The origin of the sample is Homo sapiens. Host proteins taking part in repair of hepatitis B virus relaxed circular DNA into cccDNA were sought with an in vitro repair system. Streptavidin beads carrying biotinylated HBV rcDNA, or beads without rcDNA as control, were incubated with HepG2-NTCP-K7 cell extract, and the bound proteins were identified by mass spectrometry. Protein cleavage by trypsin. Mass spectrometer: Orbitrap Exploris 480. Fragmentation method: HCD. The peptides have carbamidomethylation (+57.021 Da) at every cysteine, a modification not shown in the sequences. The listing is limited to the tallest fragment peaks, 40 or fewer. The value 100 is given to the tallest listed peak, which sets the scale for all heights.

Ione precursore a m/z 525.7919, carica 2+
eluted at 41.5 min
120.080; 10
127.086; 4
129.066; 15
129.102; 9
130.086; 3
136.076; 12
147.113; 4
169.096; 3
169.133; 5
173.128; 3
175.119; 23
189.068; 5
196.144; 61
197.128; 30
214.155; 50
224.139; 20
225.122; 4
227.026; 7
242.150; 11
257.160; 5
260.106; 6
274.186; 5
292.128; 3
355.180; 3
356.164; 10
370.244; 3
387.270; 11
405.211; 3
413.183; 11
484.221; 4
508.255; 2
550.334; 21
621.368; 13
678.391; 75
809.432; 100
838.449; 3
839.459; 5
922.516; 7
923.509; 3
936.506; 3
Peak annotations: y1 (175.119) | y2 (274.186) | y3 (387.270) | y4 (550.334) | y5 (621.368) | y6 (678.391) | y7 (809.432) | y8 (922.516) | b2 (242.150) | y2-NH3 (257.160) | y3-NH3 (370.244) | b2-H2O (224.139) | b2-NH3 (225.122) | b3-H2O (355.180) | b3-NH3 (356.164) | b4-NH3 (413.183) | b5-NH3 (484.221) | a2 (214.155) | int(GA) (129.066) | int(MG) (189.068) | int(MGA) (260.106) | int(GAY) (292.128) | int(GAYL) (405.211) | imm(Y) (136.076)
Proposed peptide: QIMGAYLVR
Conf.: 0.99
Elemental formula: C47H79N13O12S; Source protein: Unconventional myosin-XVB (MYO15B, Q96JP2); Residues: 1593-1601; Taxon: Homo sapiens; Residues whose order the peaks leave open: none